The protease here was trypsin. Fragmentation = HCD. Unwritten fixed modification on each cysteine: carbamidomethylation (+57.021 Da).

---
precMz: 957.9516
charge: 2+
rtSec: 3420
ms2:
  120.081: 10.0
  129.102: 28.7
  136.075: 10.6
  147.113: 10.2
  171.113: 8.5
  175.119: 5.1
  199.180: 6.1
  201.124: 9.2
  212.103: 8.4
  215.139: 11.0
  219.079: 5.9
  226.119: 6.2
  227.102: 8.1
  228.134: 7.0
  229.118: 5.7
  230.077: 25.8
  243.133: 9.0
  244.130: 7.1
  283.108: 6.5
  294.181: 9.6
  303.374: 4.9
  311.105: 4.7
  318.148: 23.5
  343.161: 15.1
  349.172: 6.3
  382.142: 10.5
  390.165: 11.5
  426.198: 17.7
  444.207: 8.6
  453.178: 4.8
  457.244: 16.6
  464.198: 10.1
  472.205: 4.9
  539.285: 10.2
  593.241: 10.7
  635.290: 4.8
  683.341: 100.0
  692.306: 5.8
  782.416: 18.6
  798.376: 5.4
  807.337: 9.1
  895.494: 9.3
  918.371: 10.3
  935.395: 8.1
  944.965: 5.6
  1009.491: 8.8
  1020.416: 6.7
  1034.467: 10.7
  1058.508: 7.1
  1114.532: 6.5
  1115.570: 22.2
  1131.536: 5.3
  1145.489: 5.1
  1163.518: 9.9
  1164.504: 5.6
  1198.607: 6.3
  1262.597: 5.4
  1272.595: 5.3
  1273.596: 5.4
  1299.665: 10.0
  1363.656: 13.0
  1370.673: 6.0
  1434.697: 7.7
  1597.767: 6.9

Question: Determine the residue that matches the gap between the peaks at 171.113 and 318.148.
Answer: The spacing comes out at 147.035. That corresponds to methionine (M) with oxidation, residue mass 147.035.

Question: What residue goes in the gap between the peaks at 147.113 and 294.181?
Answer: Difference 147.068, in line with phenylalanine (F) (residue mass 147.068).

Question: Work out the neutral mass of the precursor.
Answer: The neutral mass is 1913.889 Da, from (m/z − 1.00728) × 2.

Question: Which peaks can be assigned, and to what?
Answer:
683.341,y5
129.102,y1-H2O
318.148,b3
1115.570,y9
457.244,y3
1363.656,y11
390.165,int. PEY
136.075,imm Y
382.142,int. AM(ox)Y
147.113,y1
1299.665,y11-CH4SO
120.081,imm F
294.181,y2
895.494,y7
171.113,b2
227.102,int. PE
1434.697,y12
1597.767,y13
1020.416,b9
1198.607,y10-CH4SO
219.079,int. AM(ox)
635.290,b6-H2O
453.178,int. AM(ox)YA
311.105,int. M(ox)Y

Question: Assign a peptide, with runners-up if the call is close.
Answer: {"VAM(ox)YATM(ox)GYIVPEYFK": 0.99}

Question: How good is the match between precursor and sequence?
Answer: Error in ppm: -3.0 (calculated m/z 957.9544).

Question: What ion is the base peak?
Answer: The peak at m/z 683.341 is the ion y5, which here means the last 5 residues (PEYFK), charge 1+.

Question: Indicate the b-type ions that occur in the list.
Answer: b2, b3 and b9.

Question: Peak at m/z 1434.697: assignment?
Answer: Peak at m/z 1434.697, assigned y12: the last 12 residues (ATMGYIVPEYFK), charge 1+.